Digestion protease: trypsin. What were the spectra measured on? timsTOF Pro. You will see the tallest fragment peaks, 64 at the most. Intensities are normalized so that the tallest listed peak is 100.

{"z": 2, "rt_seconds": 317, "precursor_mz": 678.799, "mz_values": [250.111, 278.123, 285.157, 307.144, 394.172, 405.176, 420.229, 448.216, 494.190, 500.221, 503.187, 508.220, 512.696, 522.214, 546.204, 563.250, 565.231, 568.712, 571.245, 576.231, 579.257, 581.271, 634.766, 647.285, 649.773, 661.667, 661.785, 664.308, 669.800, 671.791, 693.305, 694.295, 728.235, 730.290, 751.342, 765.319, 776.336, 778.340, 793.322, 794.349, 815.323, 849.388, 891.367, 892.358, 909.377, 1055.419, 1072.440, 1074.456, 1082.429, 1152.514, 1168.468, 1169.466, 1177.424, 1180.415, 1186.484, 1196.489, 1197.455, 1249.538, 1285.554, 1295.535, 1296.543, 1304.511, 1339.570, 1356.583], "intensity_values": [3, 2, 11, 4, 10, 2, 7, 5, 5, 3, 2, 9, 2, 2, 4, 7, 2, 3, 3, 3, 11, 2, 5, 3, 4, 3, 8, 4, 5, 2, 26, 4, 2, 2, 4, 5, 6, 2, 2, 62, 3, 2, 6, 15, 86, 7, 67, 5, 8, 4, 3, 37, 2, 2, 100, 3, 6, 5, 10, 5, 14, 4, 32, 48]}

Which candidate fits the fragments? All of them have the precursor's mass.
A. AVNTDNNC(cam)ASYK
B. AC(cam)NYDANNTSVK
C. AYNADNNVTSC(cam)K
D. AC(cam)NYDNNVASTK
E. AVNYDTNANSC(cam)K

Candidate E.

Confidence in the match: very strong
Assigned peaks: y2 at 307.144 | y4 at 508.220 | y5 at 579.257 | y6 at 693.305 | y7 at 794.349 | y8 at 909.377 | y9 at 1072.440 | y10 at 1186.484 | y11 at 1285.554 | b3 at 285.157 | b4 at 448.216 | b5 at 563.250 | b7 at 778.340 | y7-H2O at 776.336 | y8-H2O at 891.367 | y8-NH3 at 892.358 | y9-NH3 at 1055.419 | y10-H2O at 1168.468 | y10-NH3 at 1169.466 | y11-NH3++ at 634.766 | a4 at 420.229 | parent-H2O++ at 669.800 | parent at 1356.583 | NYDT internal at 494.190